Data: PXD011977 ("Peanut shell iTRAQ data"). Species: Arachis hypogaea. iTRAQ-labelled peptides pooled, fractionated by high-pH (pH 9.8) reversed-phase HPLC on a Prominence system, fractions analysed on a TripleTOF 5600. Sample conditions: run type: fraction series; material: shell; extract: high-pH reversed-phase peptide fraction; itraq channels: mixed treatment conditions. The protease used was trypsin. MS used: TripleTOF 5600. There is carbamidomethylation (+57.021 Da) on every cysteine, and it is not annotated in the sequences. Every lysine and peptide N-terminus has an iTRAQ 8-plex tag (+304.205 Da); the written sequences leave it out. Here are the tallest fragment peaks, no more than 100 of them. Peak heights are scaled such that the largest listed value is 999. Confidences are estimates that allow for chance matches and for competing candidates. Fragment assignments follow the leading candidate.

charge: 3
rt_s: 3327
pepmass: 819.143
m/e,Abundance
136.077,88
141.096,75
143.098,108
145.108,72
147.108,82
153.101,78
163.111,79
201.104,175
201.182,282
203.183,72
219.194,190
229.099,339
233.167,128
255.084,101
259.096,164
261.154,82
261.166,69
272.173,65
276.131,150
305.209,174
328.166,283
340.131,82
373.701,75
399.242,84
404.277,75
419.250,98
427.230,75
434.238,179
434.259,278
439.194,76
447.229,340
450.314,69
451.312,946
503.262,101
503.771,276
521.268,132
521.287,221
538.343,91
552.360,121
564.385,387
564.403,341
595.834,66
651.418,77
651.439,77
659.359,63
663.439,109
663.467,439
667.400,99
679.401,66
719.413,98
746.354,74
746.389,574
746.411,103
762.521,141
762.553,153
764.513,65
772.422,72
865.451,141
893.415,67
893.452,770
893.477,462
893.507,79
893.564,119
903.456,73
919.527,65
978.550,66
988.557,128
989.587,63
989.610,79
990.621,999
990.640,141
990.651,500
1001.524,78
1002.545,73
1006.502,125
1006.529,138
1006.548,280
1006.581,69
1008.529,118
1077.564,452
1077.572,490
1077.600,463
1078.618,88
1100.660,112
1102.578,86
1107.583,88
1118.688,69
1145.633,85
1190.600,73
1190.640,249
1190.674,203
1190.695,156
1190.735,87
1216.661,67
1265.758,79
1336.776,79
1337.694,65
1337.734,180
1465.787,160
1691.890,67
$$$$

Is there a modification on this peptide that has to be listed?
No, nothing to report.

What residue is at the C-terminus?
K (lysine).

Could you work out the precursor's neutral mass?
Computed: 2454.407 Da. Method: (m/z − 1.00728) × 3.

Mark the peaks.
y1+ +K at 451.312, y2+ +L at 564.403, y3+ +V at 663.467, y4+ +V at 762.553, y5+ +M at 893.564, y6+ +P at 990.640, y7+ +Q at 1118.688, y8+ +F at 1265.758, b1+ +E at 434.259, b2+ +S at 521.287, b4+ +PQ at 746.389, b5+ +F at 893.477, b6+ +I at 1006.548, b7+ +A at 1077.600, b8+ +L at 1190.674, b9+ +F at 1337.734, b10+ +Q at 1465.787, b6-H2O+ at 988.557, a6+ at 978.550, int(PMV) at 328.166

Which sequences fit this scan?
ESPQFIALFQPMVVLK
Estimated probability: 99%

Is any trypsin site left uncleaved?
None present.

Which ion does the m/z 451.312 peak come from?
m/z 451.312: y1+, the last residue (K), charge 1+.